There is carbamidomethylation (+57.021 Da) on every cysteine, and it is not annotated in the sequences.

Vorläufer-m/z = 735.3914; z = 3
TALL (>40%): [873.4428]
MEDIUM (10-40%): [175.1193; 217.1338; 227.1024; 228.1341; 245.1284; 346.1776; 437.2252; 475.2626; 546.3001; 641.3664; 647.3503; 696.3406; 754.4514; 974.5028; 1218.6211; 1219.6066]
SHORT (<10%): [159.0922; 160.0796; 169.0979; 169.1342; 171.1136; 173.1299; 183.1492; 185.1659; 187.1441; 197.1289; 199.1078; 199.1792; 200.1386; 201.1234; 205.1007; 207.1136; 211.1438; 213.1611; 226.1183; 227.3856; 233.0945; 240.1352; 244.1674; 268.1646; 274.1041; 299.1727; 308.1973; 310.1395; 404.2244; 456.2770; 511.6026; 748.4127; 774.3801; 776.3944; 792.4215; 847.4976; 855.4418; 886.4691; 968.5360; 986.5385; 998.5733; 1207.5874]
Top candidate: MTPPLSFVLPFTPETAAAASR (90%)
Chemical formula: C101H158N24O29S
Monoisotopic mass: 2203.1347 Da
Precursor error: +8.0 ppm
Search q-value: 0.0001
Protein match: Pristinamycin I synthase 3 (MXAN_1023, Q1DDI9)
Taxon: Myxococcus xanthus
Explained peaks:
175.1193: y1
404.2244: y4
475.2626: y5
546.3001: y6
647.3503: y7
776.3944: y8
437.2252: y9^2
974.5028: y10
1218.6211: y12
233.0945: b2
774.3801: b7
873.4428: b8
986.5385: b9
245.1284: y2-NH3
855.4418: b8-H2O
968.5360: b9-H2O
205.1007: a2
171.1136: internal TP-CO
173.1299: internal LS-CO
183.1492: internal PL-CO
185.1659: internal VL-CO
199.1078: internal TP
201.1234: internal LS
211.1438: internal PL
213.1611: internal VL
227.1024: internal PE
308.1973: internal PPL
346.1776: internal PFT
641.3664: internal PPLSFV

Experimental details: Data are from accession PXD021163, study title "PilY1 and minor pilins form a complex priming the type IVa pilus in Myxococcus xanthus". Species of origin: Myxococcus xanthus DK 1622. Proteins were proteolysed with trypsin. Acquired on Q Exactive.